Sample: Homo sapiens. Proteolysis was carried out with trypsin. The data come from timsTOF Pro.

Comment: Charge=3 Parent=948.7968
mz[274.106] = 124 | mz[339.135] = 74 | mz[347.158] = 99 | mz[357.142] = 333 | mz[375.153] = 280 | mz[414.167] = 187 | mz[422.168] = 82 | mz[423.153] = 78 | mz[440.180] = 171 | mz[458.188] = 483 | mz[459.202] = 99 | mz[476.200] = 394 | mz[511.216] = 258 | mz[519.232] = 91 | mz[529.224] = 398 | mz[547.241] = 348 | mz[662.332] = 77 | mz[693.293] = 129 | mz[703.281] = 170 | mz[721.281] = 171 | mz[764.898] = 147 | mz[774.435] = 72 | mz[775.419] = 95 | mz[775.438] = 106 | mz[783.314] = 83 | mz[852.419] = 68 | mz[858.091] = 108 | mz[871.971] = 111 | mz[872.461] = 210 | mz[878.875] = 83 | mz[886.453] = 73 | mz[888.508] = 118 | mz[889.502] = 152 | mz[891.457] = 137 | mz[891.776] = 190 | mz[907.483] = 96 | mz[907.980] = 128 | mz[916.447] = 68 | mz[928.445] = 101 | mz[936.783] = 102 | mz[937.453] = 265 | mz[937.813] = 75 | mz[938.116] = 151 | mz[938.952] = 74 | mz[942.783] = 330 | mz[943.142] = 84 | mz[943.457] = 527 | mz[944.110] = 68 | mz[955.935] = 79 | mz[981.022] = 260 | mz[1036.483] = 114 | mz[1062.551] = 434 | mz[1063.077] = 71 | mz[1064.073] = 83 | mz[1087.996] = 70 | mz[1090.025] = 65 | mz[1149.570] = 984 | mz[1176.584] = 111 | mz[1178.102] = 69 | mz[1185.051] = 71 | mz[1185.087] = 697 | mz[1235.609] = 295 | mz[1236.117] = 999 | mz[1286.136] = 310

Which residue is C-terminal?
K, lysine.

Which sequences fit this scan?
N(+0.98)GTTTAC(+71.04)YFATIHTDSSLLLADITDK
How sure: 0.98

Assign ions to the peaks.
[(662.332, "y6"), (775.419, "y7"), (888.508, "y8"), (764.898, "y14²⁺"), (871.971, "y16²⁺"), (907.483, "y17²⁺"), (981.022, "y18²⁺"), (1062.551, "y19²⁺"), (1149.570, "y20²⁺"), (1185.087, "y21²⁺"), (1235.609, "y22²⁺"), (1286.136, "y23²⁺"), (274.106, "b3"), (375.153, "b4"), (476.200, "b5"), (547.241, "b6"), (721.281, "b7"), (878.875, "b16²⁺"), (1185.051, "b22²⁺"), (1176.584, "y21-NH3²⁺"), (357.142, "b4-H2O"), (458.188, "b5-H2O"), (529.224, "b6-H2O"), (703.281, "b7-H2O"), (347.158, "a4"), (693.293, "a7"), (942.783, "p-H2O³⁺"), (907.980, "y17²⁺+i")]

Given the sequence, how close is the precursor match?
Since the calculated m/z is 948.7918, the error works out to +5.3 ppm.